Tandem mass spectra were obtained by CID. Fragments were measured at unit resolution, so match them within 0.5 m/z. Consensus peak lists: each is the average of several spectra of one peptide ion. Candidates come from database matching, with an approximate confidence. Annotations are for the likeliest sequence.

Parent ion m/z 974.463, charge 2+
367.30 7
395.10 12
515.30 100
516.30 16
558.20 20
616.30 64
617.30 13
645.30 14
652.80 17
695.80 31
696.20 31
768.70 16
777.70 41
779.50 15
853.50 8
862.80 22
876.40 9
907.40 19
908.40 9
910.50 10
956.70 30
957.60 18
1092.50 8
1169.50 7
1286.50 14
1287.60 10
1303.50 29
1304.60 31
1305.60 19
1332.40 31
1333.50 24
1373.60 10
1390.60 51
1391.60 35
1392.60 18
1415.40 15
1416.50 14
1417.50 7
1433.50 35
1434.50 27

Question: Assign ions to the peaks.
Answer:
- 515.30: y4
- 616.30: y5
- 779.50: y6
- 907.40: y7
- 1092.50: y9
- 1303.50: y11
- 652.80: y11(2+)
- 1390.60: y12
- 696.20: y12(2+)
- 777.70: y13(2+)
- 862.80: y15(2+)
- 395.10: b4
- 558.20: b5
- 645.30: b6
- 1169.50: b11
- 1332.40: b12
- 1433.50: b13
- 1286.50: y11-17
- 1373.60: y12-17
- 853.50: y15-18(2+)
- 367.30: a4
- 516.30: y4 M+1
- 908.40: y7 M+1
- 1287.60: y11-17 M+1
- 1333.50: b12 M+1
- 1391.60: y12 M+1
- 1434.50: b13 M+1

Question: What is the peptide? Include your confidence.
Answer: Q[Gln->pyro-Glu]IGIYSPNGQQYTPQDR, probability 99%